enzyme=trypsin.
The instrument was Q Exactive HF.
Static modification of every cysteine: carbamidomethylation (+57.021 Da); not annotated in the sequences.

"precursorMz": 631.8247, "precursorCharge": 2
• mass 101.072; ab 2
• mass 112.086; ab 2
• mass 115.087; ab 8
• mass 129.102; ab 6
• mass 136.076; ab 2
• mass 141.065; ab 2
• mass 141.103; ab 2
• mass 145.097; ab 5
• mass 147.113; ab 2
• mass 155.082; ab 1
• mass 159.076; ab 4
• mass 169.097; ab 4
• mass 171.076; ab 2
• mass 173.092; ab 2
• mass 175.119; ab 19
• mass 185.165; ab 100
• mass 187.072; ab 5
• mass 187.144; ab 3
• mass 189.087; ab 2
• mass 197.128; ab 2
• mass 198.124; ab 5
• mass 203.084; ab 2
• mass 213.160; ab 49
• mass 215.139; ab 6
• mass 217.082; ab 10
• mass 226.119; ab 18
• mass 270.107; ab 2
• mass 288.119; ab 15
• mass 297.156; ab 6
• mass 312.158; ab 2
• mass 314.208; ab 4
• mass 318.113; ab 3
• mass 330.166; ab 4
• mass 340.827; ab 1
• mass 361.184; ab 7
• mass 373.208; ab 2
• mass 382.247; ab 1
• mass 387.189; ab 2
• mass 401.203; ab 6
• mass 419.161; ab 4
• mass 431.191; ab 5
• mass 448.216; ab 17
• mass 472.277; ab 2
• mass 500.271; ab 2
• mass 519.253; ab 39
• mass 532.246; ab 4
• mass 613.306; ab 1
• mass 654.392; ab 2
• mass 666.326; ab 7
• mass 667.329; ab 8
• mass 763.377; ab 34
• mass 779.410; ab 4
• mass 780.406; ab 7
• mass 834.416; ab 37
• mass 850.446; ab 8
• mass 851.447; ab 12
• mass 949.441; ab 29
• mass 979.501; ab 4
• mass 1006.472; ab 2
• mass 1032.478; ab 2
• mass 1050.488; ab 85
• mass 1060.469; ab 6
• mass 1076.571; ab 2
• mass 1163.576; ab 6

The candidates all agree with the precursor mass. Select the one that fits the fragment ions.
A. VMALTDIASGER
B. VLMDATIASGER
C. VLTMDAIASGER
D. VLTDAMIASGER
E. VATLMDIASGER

D. The number of matched b and y ions is 5 for A, 7 for B, 9 for C, 12 for D and 5 for E.

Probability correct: 99%
Ion assignments:
175.12,y1
361.18,y3
448.22,y4
519.25,y5
763.38,y7
834.42,y8
949.44,y9
1050.49,y10
1163.58,y11
213.16,b2
314.21,b3
500.27,b5
431.19,y4-NH3
1032.48,y10-H2O
613.31,b6-H2O
185.17,a2
472.28,a5
141.07,int(AS-H2O)
159.08,int(AS)
187.07,int(DA)
187.14,int(LT-CO)
189.09,int(TD-CO)
197.13,int(LT-H2O)
203.08,int(AM)
215.14,int(LT)
217.08,int(TD)
270.11,int(TDA-H2O)
288.12,int(TDA)
312.16,int(LTD-H2O)
318.11,int(DAM)
330.17,int(LTD)
401.20,int(LTDA)
419.16,int(TDAM)
112.09,immonium R-NH3